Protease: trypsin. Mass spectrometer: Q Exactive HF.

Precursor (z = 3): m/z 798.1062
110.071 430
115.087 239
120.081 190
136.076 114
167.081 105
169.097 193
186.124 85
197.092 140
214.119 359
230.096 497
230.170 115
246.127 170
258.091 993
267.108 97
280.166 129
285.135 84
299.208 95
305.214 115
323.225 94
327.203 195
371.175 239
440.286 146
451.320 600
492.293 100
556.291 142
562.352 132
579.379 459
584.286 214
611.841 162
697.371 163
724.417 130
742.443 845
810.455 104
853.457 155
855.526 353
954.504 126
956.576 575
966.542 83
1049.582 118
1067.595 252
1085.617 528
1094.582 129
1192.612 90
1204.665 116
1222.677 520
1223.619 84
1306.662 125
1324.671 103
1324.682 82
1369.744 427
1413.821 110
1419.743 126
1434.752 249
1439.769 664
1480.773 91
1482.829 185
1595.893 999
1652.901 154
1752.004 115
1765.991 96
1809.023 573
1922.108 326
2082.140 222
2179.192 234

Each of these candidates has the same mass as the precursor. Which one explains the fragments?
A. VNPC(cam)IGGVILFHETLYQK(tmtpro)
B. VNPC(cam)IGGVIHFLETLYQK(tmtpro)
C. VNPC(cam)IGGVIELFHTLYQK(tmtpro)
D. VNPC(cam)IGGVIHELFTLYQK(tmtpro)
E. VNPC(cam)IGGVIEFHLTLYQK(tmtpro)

A, i.e. VNPC(cam)IGGVILFHETLYQK(tmtpro). The matched b and y ions number 17 for A, 15 for B, 14 for C, 14 for D and 14 for E.

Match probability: 0.99
Assignments:
451.320  y1 +K(tmtpro)
579.379  y2 +Q
742.443  y3 +Y
855.526  y4 +L
956.576  y5 +T
1085.617  y6 +E
1222.677  y7 +H
611.841  y7++
1369.744  y8 +F
1482.829  y9 +L
1752.004  y12 +GVI
1809.023  y13 +G
1922.108  y14 +I
2082.140  y15 +C(cam)
2179.192  y16 +P
214.119  b2 +VN
584.286  b5 +PC(cam)I
562.352  y2-NH3
1204.665  y7-H2O
197.092  b2-NH3
186.124  a2
556.291  a5
230.096  internal PC(cam)-CO
258.091  internal PC(cam)
267.108  internal HE
285.135  internal FH
327.203  internal IGGV
371.175  internal PC(cam)I
110.071  immonium H
120.081  immonium F
136.076  immonium Y
305.214  cleaved tag